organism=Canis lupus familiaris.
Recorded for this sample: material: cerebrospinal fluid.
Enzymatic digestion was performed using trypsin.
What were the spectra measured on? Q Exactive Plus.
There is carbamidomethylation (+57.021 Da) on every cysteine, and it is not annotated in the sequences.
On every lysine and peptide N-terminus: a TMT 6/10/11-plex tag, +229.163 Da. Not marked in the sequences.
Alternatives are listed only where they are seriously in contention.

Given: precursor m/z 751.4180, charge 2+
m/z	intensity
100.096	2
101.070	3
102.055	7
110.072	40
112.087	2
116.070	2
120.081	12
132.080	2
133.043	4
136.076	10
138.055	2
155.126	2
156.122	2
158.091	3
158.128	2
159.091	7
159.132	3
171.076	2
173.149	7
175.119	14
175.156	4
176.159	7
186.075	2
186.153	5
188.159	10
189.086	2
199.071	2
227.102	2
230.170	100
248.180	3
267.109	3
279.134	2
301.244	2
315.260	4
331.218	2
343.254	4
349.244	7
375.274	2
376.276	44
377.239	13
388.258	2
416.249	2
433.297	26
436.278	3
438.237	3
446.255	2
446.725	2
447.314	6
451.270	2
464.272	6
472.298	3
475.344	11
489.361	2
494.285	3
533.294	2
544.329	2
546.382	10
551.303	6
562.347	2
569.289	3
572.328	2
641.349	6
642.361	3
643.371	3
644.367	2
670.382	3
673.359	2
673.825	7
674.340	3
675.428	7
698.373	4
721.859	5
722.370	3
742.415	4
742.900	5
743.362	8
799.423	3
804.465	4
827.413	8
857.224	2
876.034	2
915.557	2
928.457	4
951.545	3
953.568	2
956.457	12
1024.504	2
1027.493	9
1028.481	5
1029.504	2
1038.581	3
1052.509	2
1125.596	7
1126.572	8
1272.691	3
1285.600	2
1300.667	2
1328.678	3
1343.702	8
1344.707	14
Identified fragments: y1 = 376.28 | y2 = 475.34 | y3 = 546.38 | y4 = 675.43 | y5 = 804.47 | y6 = 951.55 | y8 = 1125.60 | b1 = 377.24 | b2 = 464.27 | b3 = 551.30 | b4 = 698.37 | b5 = 827.41 | b6 = 956.46 | b7 = 1027.49 | b8 = 1126.57 | b2-H2O = 446.26 | b3-H2O = 533.29 | a1 = 349.24 | a2 = 436.28 | a5 = 799.42 | a6 = 928.46 | precursor-H2O++ = 742.42 | precursor-NH3++ = 742.90 | imm E = 102.06 | imm F = 120.08 | tag ion = 230.17
Sequences that fit: {"FSSFEEAVK": "99%"}
Formula: C64[13C]8H110N12[15N]2O20
Theoretical neutral mass: 1500.8230 Da
Error: -1.0 ppm
Intensity explained: 49%
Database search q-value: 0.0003
Observed mass: 1500.821 Da
Order taken from the database: none